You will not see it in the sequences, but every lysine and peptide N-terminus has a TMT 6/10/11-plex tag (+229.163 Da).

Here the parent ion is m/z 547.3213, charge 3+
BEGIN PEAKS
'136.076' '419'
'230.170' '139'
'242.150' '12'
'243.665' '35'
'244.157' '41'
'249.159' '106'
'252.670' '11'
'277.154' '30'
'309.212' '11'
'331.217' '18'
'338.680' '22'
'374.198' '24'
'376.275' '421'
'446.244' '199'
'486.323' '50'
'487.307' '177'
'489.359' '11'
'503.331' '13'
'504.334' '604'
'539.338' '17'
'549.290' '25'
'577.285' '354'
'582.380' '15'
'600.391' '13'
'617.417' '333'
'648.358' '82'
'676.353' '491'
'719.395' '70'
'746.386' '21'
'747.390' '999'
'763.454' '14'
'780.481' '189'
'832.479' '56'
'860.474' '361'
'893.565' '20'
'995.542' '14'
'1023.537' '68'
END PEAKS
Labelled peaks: 747.390 is b5 | 504.334 is y2 | 676.353 is b4 | 376.275 is y1 | 136.076 is Y immonium | 860.474 is b6 | 577.285 is b3 | 617.417 is y3 | 446.244 is b2 | 780.481 is y4 | 487.307 is y2-NH3 | 230.170 is whole tag | 249.159 is int IY-CO | 648.358 is a4 | 719.395 is a5 | 1023.537 is b7 | 832.479 is a6 | 486.323 is y2-H2O | 244.157 is y2-NH3^2+ | 277.154 is int IY | 549.290 is a3 | 893.565 is y5 | 331.217 is b1 | 995.542 is a7 | 763.454 is y4-NH3 | 600.391 is y3-NH3 | 242.150 is int LQ | 309.212 is y3^2+ | 252.670 is y2^2+
Likeliest peptide: TDMVAIYLQK (near certain, 99%)
Precursor error: +0.0 ppm; Protein: Calcyclin-binding protein (Dmel\CG3226, Q9W3Y3); Position in protein: 140-149; Organism: Drosophila melanogaster

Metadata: The biological source of the sample is Drosophila melanogaster. Conditions of this sample: run type: fraction series; strain: w1118; material: thorax (skeletal muscle), male; mixed conditions: age 1 week and 8 weeks; fraction: 7. The digesting enzyme was trypsin. Acquired on Orbitrap Fusion with HCD.